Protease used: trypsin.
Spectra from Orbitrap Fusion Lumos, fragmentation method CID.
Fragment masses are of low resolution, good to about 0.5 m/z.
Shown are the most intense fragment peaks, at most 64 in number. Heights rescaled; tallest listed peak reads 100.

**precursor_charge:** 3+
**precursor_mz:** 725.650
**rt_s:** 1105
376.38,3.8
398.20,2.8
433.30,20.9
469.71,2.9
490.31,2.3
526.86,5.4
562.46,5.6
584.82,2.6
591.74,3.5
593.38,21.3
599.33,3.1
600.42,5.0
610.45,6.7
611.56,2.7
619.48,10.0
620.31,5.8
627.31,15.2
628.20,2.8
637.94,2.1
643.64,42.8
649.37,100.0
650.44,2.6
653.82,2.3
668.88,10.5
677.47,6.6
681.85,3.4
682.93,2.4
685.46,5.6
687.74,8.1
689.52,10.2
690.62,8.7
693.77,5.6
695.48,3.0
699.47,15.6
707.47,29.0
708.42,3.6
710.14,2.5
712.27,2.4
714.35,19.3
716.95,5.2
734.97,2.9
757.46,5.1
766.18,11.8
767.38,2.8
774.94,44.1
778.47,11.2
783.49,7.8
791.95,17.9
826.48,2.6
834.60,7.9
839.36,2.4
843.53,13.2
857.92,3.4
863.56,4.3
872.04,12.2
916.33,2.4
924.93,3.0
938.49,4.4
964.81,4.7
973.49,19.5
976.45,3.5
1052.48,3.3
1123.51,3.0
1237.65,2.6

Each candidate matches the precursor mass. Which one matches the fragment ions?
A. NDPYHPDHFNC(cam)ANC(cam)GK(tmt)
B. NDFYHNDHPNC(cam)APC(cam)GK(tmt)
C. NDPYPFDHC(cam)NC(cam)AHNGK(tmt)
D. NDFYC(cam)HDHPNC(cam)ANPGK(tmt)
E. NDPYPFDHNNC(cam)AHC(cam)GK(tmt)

Option A.

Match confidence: very high
Ions assigned:
y(1)	376.38
y(2)	433.30
b(4)	490.31
y(3)	593.38
a(5)	599.33
y(8)^2+	600.42
b(10)^2+	619.48
b(5)	627.31
b(5) M+1	628.20
y(14)^3+	649.37
y(9)^2+	668.88
y(15)^3+	687.74
b(11)^2+	699.47
y(4)	707.47
y(4) M+1	708.42
b(12)^2+	734.97
y(11)^2+	774.94
y(5)	778.47
b(13)^2+	791.95
b(7)	839.36
y(12)^2+	843.53
b(14)^2+	872.04
y(13)^2+	924.93
y(6)	938.49
y(14)^2+	973.49
b(8)	976.45
y(7)	1052.48
b(9)	1123.51
b(10)	1237.65